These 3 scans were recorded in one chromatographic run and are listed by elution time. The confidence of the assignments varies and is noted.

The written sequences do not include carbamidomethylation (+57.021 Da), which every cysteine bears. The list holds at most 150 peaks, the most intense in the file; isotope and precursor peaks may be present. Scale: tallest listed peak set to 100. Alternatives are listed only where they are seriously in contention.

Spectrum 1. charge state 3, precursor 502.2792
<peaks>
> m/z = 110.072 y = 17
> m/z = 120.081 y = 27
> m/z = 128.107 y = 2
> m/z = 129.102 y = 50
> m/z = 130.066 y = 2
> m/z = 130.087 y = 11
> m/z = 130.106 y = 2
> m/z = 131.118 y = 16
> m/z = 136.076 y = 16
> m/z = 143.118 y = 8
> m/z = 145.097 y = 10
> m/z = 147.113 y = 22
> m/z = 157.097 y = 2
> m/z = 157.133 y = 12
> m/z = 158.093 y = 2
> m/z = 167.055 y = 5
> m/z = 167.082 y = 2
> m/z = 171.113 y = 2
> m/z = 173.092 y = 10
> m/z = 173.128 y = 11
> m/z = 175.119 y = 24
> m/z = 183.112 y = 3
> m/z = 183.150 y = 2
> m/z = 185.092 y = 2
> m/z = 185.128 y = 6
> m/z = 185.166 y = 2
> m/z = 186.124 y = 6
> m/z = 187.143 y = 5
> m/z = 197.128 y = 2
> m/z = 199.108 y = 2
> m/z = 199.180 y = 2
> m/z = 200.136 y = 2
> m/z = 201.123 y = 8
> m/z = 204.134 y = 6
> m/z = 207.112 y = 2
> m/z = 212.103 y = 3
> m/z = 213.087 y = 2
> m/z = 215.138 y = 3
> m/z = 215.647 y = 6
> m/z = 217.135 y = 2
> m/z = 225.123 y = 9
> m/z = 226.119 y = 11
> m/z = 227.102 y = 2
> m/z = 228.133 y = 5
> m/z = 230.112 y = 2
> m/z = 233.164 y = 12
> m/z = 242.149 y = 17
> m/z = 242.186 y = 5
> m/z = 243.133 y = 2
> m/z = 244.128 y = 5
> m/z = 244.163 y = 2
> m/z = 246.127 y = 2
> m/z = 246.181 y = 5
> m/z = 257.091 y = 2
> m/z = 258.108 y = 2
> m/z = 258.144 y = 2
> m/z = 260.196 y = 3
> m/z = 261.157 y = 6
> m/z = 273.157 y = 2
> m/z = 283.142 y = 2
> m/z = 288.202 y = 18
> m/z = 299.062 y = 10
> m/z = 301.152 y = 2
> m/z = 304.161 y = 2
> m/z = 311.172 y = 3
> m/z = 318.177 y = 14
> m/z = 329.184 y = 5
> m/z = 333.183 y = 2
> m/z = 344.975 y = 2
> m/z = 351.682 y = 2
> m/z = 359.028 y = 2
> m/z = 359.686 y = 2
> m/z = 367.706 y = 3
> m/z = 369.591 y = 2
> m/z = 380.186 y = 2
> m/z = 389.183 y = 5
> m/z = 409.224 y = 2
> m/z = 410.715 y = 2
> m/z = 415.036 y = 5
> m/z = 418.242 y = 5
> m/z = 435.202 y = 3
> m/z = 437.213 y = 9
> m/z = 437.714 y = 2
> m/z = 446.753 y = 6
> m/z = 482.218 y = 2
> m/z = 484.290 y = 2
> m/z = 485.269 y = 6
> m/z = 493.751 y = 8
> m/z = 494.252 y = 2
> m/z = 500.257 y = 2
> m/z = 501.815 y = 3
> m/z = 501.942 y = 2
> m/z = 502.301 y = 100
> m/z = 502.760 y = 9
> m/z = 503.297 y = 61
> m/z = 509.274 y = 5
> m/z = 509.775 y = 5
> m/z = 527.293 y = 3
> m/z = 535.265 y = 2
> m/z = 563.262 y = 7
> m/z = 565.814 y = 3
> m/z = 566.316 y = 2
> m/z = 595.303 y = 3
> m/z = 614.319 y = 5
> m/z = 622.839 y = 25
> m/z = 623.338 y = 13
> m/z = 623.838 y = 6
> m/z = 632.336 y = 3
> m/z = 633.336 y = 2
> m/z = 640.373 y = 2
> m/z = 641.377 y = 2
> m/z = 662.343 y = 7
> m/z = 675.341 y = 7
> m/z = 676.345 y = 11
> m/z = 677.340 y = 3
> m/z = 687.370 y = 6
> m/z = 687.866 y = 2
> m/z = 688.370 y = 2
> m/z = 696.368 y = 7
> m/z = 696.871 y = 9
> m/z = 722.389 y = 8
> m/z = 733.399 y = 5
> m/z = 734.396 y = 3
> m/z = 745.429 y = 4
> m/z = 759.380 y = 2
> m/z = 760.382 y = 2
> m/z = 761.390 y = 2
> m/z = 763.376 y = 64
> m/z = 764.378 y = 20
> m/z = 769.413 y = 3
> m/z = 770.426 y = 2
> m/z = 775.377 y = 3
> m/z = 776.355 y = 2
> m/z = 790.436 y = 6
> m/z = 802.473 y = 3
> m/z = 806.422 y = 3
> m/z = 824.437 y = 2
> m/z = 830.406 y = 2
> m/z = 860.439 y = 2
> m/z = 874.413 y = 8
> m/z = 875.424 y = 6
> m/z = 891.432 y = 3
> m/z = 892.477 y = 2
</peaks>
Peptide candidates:
1. LFNLTKQDDVRR	more likely than not, 70%
Peak assignments:
  120.081 imm F
  158.093 y1-NH3
  175.119 y1
  215.647 y3++
  233.164 a2
  261.157 b2
  273.157 y4++
  509.274 y8++
  509.775 y8++ M+1
  527.293 y4-H2O
  565.814 y9++
  566.316 y9++ M+1
  614.319 y10-NH3++
  622.839 y10++
  623.338 y10++ M+1
  623.838 y10++ M+2
  687.370 y11-H2O++
  687.866 y11-H2O++ M+1
  688.370 y11-H2O++ M+2
  696.368 y11++
  696.871 y11++ M+1
Further peaks fit a co-eluting peptide: LQSLQMER, 2+, precursor 502.76. Ions: b2 242.149, y2 304.161, y3 435.202, y5 676.345, y6 763.376, b7 830.406, y7 891.432

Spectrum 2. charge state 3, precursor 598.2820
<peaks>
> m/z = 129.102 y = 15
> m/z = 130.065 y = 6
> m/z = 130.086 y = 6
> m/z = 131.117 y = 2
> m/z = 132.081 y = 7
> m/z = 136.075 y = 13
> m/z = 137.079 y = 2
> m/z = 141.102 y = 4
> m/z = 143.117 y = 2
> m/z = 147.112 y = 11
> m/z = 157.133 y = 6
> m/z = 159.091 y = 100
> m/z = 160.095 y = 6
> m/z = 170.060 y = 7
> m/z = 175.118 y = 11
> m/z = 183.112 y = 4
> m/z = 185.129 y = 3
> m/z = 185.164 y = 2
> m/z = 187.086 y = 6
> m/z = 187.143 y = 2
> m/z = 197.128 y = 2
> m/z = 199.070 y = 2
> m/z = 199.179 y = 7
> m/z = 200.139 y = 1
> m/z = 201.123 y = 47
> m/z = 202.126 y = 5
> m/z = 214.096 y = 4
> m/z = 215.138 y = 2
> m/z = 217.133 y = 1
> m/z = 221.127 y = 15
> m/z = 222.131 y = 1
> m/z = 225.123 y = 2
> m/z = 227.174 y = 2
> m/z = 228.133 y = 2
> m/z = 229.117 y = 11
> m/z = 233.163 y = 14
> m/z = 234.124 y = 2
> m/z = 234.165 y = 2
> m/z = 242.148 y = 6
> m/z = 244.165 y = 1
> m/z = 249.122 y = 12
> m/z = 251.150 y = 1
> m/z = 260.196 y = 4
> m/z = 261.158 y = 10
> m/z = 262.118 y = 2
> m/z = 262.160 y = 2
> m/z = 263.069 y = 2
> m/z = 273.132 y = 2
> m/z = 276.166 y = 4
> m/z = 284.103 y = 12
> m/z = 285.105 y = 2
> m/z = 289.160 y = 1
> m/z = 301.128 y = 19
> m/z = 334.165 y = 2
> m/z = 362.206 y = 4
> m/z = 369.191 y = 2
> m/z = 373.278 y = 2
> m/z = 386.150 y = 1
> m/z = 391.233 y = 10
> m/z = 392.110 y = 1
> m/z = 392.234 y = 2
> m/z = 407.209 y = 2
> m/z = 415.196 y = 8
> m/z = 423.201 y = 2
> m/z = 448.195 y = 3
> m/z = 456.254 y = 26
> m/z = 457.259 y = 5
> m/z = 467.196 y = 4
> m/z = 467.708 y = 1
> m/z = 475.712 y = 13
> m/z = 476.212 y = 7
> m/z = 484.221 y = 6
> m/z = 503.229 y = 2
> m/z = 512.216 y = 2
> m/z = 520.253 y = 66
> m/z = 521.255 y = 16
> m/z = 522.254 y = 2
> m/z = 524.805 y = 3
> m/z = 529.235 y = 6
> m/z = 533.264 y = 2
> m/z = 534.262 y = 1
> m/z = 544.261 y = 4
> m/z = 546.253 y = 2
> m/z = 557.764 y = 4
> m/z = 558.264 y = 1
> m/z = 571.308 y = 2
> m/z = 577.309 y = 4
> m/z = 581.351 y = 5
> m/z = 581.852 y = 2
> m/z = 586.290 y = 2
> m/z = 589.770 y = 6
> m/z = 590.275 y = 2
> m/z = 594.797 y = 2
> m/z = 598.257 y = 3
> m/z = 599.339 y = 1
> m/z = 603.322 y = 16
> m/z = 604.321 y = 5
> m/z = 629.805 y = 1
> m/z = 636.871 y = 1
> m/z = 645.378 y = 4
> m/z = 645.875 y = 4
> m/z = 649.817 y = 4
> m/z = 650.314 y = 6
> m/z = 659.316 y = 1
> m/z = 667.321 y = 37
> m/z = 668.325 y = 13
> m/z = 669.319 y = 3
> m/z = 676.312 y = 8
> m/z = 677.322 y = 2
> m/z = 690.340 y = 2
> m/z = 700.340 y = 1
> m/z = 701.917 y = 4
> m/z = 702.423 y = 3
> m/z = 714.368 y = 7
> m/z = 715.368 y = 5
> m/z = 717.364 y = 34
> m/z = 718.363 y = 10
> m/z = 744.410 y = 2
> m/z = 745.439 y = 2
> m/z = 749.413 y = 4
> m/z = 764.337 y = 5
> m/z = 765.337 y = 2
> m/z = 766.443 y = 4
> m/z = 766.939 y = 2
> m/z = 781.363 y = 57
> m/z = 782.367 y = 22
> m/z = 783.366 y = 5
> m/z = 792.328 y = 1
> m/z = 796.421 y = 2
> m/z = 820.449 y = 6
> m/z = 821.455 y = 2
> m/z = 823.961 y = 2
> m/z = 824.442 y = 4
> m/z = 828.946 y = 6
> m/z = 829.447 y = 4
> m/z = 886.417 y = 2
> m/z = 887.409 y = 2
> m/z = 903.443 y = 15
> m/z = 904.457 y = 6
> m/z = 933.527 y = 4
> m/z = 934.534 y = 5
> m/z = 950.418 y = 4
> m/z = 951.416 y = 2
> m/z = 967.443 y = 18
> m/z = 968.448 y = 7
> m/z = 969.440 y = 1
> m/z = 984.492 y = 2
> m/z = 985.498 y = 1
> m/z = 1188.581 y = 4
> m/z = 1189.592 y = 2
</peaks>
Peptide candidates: unassigned

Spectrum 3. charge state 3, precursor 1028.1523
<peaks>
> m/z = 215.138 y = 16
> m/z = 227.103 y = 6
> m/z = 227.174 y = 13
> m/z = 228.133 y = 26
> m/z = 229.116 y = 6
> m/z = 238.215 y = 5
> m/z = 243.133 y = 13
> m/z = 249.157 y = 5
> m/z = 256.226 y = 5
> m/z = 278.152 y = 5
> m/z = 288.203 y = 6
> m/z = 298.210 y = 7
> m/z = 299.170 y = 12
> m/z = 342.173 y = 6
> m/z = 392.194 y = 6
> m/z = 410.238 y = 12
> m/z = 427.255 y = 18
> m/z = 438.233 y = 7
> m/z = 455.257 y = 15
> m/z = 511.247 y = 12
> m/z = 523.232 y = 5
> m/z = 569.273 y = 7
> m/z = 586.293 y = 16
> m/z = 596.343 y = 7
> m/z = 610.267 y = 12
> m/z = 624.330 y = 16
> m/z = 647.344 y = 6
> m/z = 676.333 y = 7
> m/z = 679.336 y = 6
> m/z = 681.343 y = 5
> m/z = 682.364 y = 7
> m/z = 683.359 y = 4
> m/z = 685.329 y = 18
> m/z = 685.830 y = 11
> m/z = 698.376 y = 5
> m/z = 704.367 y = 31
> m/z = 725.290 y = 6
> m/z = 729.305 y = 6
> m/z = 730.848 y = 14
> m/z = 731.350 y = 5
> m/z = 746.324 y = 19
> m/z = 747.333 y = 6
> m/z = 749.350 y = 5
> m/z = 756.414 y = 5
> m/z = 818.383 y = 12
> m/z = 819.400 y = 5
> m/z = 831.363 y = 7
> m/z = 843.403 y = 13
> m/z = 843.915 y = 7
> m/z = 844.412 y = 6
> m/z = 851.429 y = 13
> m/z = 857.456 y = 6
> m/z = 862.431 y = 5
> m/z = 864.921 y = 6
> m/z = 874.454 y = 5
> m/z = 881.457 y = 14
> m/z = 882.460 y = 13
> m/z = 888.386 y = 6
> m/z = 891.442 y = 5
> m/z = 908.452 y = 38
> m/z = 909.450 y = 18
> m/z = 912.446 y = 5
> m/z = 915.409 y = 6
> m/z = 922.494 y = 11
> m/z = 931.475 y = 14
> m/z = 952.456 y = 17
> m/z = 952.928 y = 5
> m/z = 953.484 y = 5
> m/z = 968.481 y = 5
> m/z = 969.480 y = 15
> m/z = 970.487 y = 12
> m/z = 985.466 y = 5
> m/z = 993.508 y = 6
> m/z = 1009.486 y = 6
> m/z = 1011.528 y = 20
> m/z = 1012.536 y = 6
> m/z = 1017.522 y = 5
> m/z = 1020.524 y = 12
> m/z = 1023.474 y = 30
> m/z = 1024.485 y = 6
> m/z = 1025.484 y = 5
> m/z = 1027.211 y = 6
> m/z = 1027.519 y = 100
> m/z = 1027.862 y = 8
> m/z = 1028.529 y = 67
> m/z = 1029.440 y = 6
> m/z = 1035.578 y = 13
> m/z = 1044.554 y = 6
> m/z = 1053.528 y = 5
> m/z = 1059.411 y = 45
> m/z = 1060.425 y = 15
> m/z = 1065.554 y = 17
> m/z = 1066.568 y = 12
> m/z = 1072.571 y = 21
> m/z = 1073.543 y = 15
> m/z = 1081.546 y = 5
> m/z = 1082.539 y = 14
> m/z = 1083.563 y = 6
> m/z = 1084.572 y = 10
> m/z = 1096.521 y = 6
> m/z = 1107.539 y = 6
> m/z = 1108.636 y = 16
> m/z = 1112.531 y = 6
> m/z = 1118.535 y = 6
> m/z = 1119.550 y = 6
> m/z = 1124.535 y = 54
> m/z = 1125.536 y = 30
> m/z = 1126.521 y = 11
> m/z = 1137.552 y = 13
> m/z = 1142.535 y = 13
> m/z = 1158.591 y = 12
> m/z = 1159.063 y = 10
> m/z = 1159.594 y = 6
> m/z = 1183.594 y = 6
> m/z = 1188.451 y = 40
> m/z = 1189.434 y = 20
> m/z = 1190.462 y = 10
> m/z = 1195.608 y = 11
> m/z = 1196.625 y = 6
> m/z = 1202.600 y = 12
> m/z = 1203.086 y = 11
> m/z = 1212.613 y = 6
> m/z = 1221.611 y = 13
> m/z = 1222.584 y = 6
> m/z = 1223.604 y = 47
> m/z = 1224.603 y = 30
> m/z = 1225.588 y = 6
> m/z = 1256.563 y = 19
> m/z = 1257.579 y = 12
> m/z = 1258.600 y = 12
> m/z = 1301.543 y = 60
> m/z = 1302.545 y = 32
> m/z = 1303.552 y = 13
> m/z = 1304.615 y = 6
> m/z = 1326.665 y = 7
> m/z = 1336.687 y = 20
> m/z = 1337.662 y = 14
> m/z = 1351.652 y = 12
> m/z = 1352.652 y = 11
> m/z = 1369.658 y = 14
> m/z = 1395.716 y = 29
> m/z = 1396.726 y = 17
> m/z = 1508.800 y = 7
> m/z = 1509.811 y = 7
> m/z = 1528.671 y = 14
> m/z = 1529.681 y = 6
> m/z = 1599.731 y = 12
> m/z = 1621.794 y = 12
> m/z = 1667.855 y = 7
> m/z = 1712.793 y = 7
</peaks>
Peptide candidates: unknown

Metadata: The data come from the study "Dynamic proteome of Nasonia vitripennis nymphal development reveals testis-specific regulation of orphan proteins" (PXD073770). Material from Nasonia vitripennis was analysed. Proteolysis: trypsin. Note that the instrument was Q Exactive HF.